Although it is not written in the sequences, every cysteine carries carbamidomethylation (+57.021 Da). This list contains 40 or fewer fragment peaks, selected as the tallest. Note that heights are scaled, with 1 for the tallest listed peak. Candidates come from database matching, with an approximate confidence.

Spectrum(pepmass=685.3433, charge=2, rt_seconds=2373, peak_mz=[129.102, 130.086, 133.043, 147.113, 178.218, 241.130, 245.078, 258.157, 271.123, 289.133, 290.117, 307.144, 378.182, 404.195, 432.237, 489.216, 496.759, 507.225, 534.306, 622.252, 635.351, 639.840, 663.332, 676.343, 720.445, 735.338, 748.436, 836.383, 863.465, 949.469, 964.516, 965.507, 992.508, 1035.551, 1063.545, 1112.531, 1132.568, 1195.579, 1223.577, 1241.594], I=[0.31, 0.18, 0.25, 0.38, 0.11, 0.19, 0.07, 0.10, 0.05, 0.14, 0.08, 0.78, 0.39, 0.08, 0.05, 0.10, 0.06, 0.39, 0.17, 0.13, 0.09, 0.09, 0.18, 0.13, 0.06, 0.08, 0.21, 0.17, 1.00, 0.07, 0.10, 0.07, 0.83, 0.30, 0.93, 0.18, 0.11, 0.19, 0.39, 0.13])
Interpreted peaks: y1-18 (129.102), y1-17 (130.086), imm. C(cam) (133.043), y1 (147.113), b2-17 (241.130), int. DE (245.078), b2 (258.157), y2-18 (289.133), y2-17 (290.117), y2 (307.144), y3 (378.182), b3-17 (404.195), b7^2 (432.237), y4-18 (489.216), b8^2 (496.759), y4 (507.225), b4 (534.306), y5 (622.252), b5 (635.351), precursor-18^2 (676.343), a6 (720.445), y6 (735.338), b6 (748.436), y7 (836.383), b7 (863.465), y8 (949.469), a8 (964.516), b8 (992.508), a9 (1035.551), b9 (1063.545), y9 (1112.531), a10 (1195.579), b10 (1223.577)
First choice: TRYITLDEACK
Assignment confidence: 99%
Elemental formula: C58H96N16O20S; Theoretical neutral mass: 1368.6708 Da; Precursor mass error: +0.9 ppm; Explained intensity: 92%; Bond coverage: 9 of 10; Neutral mass: 1368.672 Da; Order not shown by the fragments: T1-R2

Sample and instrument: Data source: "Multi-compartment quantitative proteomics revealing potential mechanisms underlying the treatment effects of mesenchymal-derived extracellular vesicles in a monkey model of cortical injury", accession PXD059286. Sample origin: Macaca mulatta. Experimental condition: material: depleted plasma; health: cortical injury of primary motor cortex; time: 14 days after injury (before second infusion). Protein digestion was performed with trypsin. Instrument: Orbitrap Fusion Lumos (fragmentation by HCD).